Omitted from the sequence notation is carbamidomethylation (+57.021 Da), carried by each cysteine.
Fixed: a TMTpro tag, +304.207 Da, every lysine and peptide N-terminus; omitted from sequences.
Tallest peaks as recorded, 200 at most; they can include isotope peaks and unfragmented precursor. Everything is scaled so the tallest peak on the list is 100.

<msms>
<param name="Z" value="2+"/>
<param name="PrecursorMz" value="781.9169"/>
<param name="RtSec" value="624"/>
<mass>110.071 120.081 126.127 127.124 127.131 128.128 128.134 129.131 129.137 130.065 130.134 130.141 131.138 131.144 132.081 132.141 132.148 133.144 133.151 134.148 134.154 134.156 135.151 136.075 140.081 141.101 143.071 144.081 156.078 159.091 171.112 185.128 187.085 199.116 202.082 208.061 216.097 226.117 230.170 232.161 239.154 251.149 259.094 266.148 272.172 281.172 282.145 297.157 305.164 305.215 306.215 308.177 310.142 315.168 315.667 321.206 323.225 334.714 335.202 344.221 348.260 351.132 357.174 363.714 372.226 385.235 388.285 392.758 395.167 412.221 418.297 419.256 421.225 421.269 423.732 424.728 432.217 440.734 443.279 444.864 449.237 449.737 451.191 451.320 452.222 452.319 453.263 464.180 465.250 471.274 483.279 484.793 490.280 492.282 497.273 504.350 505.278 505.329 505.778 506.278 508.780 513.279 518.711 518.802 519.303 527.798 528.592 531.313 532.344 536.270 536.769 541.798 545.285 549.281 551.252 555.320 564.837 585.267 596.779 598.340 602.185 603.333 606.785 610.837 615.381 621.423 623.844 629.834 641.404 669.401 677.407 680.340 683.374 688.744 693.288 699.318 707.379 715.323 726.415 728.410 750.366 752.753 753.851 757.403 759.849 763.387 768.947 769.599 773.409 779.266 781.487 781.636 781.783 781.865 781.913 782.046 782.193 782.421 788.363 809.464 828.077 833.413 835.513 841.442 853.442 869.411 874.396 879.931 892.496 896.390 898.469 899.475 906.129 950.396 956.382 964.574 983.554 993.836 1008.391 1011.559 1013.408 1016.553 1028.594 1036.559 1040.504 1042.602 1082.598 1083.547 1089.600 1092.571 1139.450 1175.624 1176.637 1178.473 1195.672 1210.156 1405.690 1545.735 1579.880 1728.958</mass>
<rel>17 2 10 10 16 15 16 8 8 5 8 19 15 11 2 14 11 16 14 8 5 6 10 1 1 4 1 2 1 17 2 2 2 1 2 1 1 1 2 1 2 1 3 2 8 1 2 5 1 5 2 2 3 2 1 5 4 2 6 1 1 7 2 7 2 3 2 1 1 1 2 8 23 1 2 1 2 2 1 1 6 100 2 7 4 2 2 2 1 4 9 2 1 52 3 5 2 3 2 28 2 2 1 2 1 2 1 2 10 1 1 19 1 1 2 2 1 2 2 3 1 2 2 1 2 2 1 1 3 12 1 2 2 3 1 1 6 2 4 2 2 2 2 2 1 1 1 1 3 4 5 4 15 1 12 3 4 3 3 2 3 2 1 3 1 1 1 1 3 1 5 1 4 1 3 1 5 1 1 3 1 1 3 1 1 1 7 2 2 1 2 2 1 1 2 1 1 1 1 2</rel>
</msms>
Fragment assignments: 419.256 [b1], 532.344 [b2], 669.401 [b3], 726.415 [b4], 841.442 [b5], 421.225 [b5^2], 898.469 [b6], 449.737 [b6^2], 1011.559 [b7], 506.278 [b7^2], 1082.598 [b8], 541.798 [b8^2], 1195.672 [b9], 598.340 [b9^2], 412.221 [b5-18^2], 440.734 [b6-18^2], 497.273 [b7-18^2], 504.350 [a2], 641.404 [a3], 983.554 [a7], 773.409 [p-17^2], 781.913 [p^2], 171.112 [internal GI], 185.128 [internal IA], 251.149 [internal LH], 357.174 [internal DGIA], 110.071 [imm H], 136.075 [imm Y], 159.091 [imm W], 305.215 [tag ion], 126.127 [reporter ion], 127.124 [reporter ion], 127.131 [reporter ion], 128.128 [reporter ion], 128.134 [reporter ion], 129.131 [reporter ion], 129.137 [reporter ion], 130.134 [reporter ion], 130.141 [reporter ion], 131.138 [reporter ion], 131.144 [reporter ion], 132.141 [reporter ion], 132.148 [reporter ion], 133.144 [reporter ion], 133.151 [reporter ion], 134.148 [reporter ion], 134.154 [reporter ion], 134.156 [reporter ion], 135.151 [reporter ion], 306.215 [tag ion 13C], 782.421 [p^2 13C], 899.475 [b6 13C]
Peptide: NLHGDGIALWY
Confidence in the match: weak
Lower-ranked matches: NLHGDGLAIWY (weak)
Mass alone cannot separate the I and L versions.

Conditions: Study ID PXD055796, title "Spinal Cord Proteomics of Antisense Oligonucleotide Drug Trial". Taxonomy: Homo sapiens. Conditions of this sample: run type: fraction series; material: spinal cord tissue; extract: high-pH reversed-phase peptide fraction; fraction: 86. Protease used: trypsin. Precursors were fragmented using HCD; instrument: Orbitrap Astral.